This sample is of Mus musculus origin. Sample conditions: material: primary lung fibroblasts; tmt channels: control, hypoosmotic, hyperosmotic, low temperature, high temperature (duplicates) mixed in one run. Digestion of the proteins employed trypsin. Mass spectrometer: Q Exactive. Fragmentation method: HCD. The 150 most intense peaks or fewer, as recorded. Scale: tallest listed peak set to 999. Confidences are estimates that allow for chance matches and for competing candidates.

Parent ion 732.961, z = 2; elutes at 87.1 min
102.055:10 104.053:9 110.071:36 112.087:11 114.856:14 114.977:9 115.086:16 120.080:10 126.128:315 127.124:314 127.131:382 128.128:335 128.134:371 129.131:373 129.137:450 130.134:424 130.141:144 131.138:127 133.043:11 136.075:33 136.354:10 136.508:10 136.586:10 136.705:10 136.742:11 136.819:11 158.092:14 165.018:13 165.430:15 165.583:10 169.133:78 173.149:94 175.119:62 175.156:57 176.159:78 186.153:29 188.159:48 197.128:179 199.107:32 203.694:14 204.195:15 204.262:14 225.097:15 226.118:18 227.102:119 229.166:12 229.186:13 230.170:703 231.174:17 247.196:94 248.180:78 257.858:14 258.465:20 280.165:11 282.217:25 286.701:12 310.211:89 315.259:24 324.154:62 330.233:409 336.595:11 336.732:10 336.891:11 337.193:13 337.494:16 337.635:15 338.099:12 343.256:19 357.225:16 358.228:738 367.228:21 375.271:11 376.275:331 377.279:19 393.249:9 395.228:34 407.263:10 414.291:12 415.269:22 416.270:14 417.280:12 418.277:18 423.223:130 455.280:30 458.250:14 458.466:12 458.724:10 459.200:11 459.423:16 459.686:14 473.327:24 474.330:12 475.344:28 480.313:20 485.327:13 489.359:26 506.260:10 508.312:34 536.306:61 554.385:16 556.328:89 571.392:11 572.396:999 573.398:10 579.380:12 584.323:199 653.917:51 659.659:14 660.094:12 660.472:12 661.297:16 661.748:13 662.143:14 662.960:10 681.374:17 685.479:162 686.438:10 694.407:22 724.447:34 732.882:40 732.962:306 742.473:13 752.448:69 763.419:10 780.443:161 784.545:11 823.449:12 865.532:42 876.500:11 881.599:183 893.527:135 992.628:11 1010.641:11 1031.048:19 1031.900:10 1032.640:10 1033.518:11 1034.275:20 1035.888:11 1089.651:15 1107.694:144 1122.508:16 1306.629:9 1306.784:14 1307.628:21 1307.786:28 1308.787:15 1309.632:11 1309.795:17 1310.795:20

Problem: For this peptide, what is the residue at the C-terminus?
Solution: Lysine (K).

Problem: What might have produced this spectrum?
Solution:
* [TMT6plex]-QPEPVIPVK[TMT6plex] - 0.99

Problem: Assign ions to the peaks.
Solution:
| m/z | ion |
|---|---|
| 572.396 | y3 |
| 358.228 | b1 |
| 230.170 | cleaved tag |
| 129.137 | tag reporter |
| 130.134 | tag reporter |
| 330.233 | a1 |
| 127.131 | tag reporter |
| 129.131 | tag reporter |
| 128.134 | tag reporter |
| 128.128 | tag reporter |
| 376.275 | y1 |
| 126.128 | tag reporter |
| 127.124 | tag reporter |
| 732.962 | precursor^2+ |
| 584.323 | b3 |
| 881.599 | y6 |
| 197.128 | int PV |
| 685.479 | y4 |
| 780.443 | b5 |
| 1107.694 | y8 |
| 130.141 | tag reporter |
| 893.527 | b6 |
| 423.223 | int PEPV |
| 131.138 | tag reporter |
| 227.102 | int PE |
| 556.328 | a3 |
| 310.211 | int PVI |
| 169.133 | int PV-CO |
| 752.448 | a5 |
| 324.154 | int PEP |
| 536.306 | int PEPVI |
| 865.532 | a6 |
| 724.447 | precursor-NH3^2+ |
| 199.107 | int PE-CO |
| 455.280 | b2 |
| 475.344 | y2 |
| 377.279 | y1 isotope |
| 231.174 | cleaved tag isotope |
| 681.374 | b4 |
| 554.385 | y3-H2O |
| 1089.651 | b8 |
| 1010.641 | y7 |
| 784.545 | y5 |
| 876.500 | b6-NH3 |
| 992.628 | y7-H2O |
| 407.263 | int PVIP |
| 763.419 | b5-NH3 |
| 102.055 | imm E |
| 573.398 | y3 isotope |

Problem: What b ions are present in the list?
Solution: b1, b2, b3, b4, b5, b6 and b8.

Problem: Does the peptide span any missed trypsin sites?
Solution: Missed cleavages: none.

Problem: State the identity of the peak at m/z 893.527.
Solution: m/z: 893.527 | Ion: b6 | Description: the first 6 residues (QPEPVI), charge 1+

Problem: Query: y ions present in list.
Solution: y1, y2, y3, y4, y5, y6, y7 and y8.